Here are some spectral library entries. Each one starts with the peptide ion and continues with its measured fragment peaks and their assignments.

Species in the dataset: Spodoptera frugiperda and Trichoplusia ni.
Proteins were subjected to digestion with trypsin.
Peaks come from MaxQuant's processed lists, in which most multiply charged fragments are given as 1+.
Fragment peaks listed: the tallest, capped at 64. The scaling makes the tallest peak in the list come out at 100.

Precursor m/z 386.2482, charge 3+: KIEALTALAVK
120.0805 16
121.1278 12
126.9475 11
129.1025 25 y1-H2O
130.0859 16 y1-NH3
133.0858 12
140.8583 13
147.1133 100 y1
147.3885 26
149.1159 16
157.1341 16 AL-CO internal
158.0926 19
170.0968 18
175.1185 30
177.1126 19 b3-H2O 2+
178.2346 36
185.1279 31 AL internal
201.1249 19
212.1020 14
212.3039 16
226.0440 16
240.0972 21
246.1819 33 y2
317.2196 69 y3
430.3028 35 y4
442.2660 63 b4
501.3415 58 y5
555.3481 30 b5
968.0557 17
1073.9816 18
ID confidence: almost certain

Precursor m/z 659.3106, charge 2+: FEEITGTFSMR
120.0810 25 F immonium
175.1194 4 y1
186.0911 4
197.1286 3 IT-H2O internal
215.1393 7 IT internal
231.1133 2
241.0820 2 EE-H2O internal
249.1235 45 a2
259.0912 5 EE internal
277.1185 48 b2
289.1343 2 y2-NH3
306.1592 2 y2
326.1721 3
358.2096 2
372.1783 2 EEI internal
376.1662 1 y3-NH3
378.1672 2 a3
388.1500 2 b3-H2O
391.1857 3 y7-H2O 2+
393.1918 3 y3
406.1610 33 b3
491.2494 2 a4
507.2102 2
519.2419 2 b4
540.2591 6 y4
641.3077 7 y5
680.3205 2 y6-H2O
681.3085 2 y6-NH3
698.3295 44 y6
755.3444 3
781.3665 4 y7-H2O
782.3539 3 y7-NH3
799.3773 100 y7
894.4515 2 y8-H2O
912.4611 39 y8
1005.4872 1
1023.4905 9 y9-H2O
1041.5042 70 y9
1152.5352 4 y10-H2O
1170.5400 11 y10
ID confidence: almost certain

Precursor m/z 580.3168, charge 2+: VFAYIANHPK
120.0807 27 F immonium
120.6699 4
129.1030 5 y1-H2O
136.0757 7 Y immonium
143.6589 5
147.1119 5 y1
150.8515 4
158.6656 5
169.2399 4
175.1187 7
208.1764 6
219.1494 87 a2
223.5803 5
244.1660 9 y2
247.1436 67 b2
265.9698 5
300.0642 6
318.1805 32 b3
355.0692 8
356.0719 9
357.0680 63
369.2268 9
376.1863 11
398.0989 6
534.3074 7
566.3060 33 y5
566.9970 6
599.2891 8
670.3336 13
679.3917 51 y6
842.4531 37 y7
843.4677 10
913.4923 100 y8
1060.5579 7 y9
ID confidence: almost certain

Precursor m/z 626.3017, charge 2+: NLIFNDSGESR
120.0808 2 F immonium
155.1182 2
175.1187 2 y1
183.1131 4
199.1807 2
200.1396 44 a2
228.1345 30 b2
233.1657 3
262.1190 1 FN internal
262.1513 5 y2
282.1804 2
323.2076 2 b3-H2O
324.1919 2 b3-NH3
341.2187 18 b3
448.2185 2 y4
535.2477 18 y5
650.2744 10 y6
747.2919 2 y7-NH3
764.3184 29 y7
893.3812 2 y8-H2O
894.3606 5 y8-NH3
911.3860 100 y8
921.3729 1
922.3586 1
1007.4459 3 y9-NH3
1024.4709 56 y9
1147.5386 7
ID confidence: almost certain